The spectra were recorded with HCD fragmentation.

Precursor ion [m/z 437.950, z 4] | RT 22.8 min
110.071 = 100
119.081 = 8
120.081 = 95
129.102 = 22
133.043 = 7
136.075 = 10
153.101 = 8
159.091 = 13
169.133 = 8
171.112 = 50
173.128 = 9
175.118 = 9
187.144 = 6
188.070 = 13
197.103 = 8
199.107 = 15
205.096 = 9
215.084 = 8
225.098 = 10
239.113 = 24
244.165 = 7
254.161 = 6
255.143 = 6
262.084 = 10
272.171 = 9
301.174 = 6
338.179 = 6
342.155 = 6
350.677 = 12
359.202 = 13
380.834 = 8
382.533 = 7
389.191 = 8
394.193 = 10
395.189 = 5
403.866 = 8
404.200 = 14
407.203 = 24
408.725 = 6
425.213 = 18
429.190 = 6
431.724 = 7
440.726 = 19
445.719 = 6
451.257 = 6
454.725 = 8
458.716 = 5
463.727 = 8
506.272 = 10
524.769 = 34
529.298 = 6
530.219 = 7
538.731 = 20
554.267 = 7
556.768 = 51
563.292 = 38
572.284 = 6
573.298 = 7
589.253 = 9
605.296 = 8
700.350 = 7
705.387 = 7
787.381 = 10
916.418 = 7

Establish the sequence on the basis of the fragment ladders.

The precursor at m/z 437.950, charge 4+, has a neutral mass of 1747.771 Da.

y series, read from the C-terminus, beginning at water plus a proton (19.018):
y1 175.118: +156.100 = R
y2 272.171: +97.053 = P
y3 359.202: +87.031 = S
y4 506.272: +147.070 = F
y5 563.292: +57.020 = G
y6 700.350: +137.058 = H
y7 787.381: +87.031 = S
y8 916.418: +129.037 = E
From the final y ion to the full peptide (MH+): 832.36 = an unread stretch

b series | from N-terminus | start H+ (1.007):
b2 239.113: +238.106 = possibly H + T
b3 338.179: +99.066 = V
b4 425.213: +87.034 = S
b5 572.284: +147.071 = F

Joining the ladders at b 572.284 and y 916.418: 261.08 = possibly C(+57.02) + T, or M(+15.99) + N

Partial sequence: [238.106]VSF[261.08]ESHGFSPR.

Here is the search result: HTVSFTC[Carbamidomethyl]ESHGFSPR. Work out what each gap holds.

The gap of 238.106 is HT, calculated 238.107.
The gap of 261.08 is TC[Carbamidomethyl], calculated 261.078.
Total: 1747.774 Da calculated, 1747.771 Da from the precursor.

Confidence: 99%
Explained peaks:
110.071 → H immonium
120.081 → F immonium
133.043 → C(cam) immonium
175.118 → y1
197.103 → SH-CO internal
205.096 → GF internal
225.098 → SH internal
239.113 → b2
254.161 → y2-H2O
255.143 → y2-NH3
262.084 → TC[Carbamidomethyl] internal
272.171 → y2
338.179 → b3
342.155 → HGF internal
350.677 → y6++
359.202 → y3
394.193 → y7++
407.203 → b4-H2O
425.213 → b4
429.190 → SHGF internal
458.716 → y8++
506.272 → y4
530.219 → y9-NH3++
538.731 → y9++
554.267 → b5-H2O
563.292 → y5
572.284 → b5
589.253 → y10++
700.350 → y6
787.381 → y7
916.418 → y8